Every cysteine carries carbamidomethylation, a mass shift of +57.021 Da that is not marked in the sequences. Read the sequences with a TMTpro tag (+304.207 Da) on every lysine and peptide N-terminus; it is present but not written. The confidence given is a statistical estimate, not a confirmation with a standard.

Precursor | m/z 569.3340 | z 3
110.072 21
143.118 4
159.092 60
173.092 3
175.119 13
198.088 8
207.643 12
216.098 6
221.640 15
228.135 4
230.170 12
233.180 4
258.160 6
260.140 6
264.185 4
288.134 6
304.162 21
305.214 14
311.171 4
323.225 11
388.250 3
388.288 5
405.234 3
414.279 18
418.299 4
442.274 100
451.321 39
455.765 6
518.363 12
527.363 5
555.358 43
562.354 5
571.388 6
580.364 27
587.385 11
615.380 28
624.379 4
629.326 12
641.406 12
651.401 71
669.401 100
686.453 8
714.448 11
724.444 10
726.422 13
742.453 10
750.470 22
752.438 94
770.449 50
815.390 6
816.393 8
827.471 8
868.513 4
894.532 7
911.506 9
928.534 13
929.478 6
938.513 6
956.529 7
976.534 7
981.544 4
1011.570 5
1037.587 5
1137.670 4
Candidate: HINTWVAEK (99%)
Share of listed intensity explained: 72%
Bond coverage: 8 of 8
Protein's organism: Homo sapiens
Precursor neutral mass: 1704.980 Da
What each peak is: 110.072 = imm. H, 159.092 = imm. W, 198.088 = int. NT-H2O, 216.098 = int. NT, 221.640 = b1++, 228.135 = int. IN, 260.140 = int. TW-CO, 288.134 = int. TW, 305.214 = intact tag, 414.279 = a1, 442.274 = b1, 451.321 = y1, 527.363 = a2, 555.358 = b2, 562.354 = y2-H2O, 580.364 = y2, 641.406 = a3, 651.401 = y3, 669.401 = b3, 742.453 = a4, 750.470 = y4, 752.438 = b4-H2O, 770.449 = b4, 928.534 = a5, 938.513 = b5-H2O, 956.529 = b5, 1037.587 = y6

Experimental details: Species of origin: Homo sapiens. Proteins were cut into peptides with trypsin. The mass spectrometer was Q Exactive HF-X. Charge deconvolution was applied to those fragments whose charge was readable.